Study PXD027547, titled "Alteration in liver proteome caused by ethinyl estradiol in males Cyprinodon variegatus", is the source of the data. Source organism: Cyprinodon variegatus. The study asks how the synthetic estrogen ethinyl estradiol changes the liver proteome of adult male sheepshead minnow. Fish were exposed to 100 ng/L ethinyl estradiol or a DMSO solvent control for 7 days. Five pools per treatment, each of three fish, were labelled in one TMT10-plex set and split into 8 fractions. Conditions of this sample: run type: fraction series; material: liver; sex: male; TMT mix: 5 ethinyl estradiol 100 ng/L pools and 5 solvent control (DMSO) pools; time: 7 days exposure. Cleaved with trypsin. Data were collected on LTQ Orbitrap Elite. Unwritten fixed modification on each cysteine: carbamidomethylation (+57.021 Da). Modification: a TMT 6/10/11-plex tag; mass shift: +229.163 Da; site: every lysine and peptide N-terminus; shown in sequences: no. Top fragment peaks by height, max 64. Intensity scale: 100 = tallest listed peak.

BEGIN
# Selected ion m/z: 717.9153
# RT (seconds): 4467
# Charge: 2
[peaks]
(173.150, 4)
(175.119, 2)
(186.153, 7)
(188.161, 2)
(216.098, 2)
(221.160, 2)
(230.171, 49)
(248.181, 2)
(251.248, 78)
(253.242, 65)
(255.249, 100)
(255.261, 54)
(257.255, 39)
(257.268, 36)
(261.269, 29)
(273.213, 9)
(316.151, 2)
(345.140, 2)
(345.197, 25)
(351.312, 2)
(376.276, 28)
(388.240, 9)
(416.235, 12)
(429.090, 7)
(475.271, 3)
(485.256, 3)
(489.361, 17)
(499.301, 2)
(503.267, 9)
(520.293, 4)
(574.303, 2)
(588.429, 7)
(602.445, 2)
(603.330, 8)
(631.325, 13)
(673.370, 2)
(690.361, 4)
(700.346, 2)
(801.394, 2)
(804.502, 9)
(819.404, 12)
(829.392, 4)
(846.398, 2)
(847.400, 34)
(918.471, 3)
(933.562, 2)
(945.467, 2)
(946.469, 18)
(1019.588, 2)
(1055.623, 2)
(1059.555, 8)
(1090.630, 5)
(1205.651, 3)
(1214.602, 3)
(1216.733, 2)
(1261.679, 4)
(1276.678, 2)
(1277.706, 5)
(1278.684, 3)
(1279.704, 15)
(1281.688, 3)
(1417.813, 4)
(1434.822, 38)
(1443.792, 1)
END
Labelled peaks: intact tag at 230.17, int SEV at 316.15, int QSE at 345.14, b1 at 345.20, y1 at 376.28, a2 at 388.24, b2 at 416.24, a3 at 475.27, b3-H2O at 485.26, y2 at 489.36, b3 at 503.27, y3 at 588.43, a4 at 603.33, b4 at 631.33, b5-H2O at 700.35, y5 at 804.50, a6 at 819.40, b6-H2O at 829.39, b6 at 847.40, a7 at 918.47, b7 at 946.47, y7 at 1019.59, b8 at 1059.56, y8 at 1090.63, precursor at 1434.82
Putative peptide: DASQSEVIK 0.99
Mods: only the fixed ones; Calculated monoisotopic mass: 1433.8132 Da; Mass error: +2.0 ppm; Matched intensity: 39%; Bond coverage: 7 of 8; Protein match: Myotrophin (A0A3Q2C6S6); Order not shown by the fragments: S5-E6